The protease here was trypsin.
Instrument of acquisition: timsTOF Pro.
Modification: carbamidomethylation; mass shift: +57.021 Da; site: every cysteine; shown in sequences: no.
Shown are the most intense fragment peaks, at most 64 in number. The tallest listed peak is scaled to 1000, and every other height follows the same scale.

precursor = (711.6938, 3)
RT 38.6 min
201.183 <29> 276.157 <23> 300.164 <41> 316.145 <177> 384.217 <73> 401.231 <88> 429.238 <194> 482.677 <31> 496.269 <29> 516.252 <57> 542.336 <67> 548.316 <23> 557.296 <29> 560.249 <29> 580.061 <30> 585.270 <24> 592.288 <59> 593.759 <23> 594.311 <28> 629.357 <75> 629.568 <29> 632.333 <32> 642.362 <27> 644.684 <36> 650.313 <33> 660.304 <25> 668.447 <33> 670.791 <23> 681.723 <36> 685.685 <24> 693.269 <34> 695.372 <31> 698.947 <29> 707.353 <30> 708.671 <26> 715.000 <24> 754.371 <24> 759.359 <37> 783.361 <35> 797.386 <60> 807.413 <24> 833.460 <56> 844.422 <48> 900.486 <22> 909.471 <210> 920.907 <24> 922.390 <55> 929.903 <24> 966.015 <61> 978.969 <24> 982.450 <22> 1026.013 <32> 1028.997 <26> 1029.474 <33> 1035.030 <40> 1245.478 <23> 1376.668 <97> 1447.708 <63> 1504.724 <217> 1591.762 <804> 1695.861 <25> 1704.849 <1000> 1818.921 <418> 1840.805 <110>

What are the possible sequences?
SDIILSGADYQHTETLLEK 99%

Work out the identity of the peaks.
276.16,y2
833.46,y7
1376.67,y11
1447.71,y12
1504.72,y13
1591.76,y14
1704.85,y15
909.47,y16^2
966.02,y17^2
316.15,b3
429.24,b4
629.36,b6
844.42,y15-17^2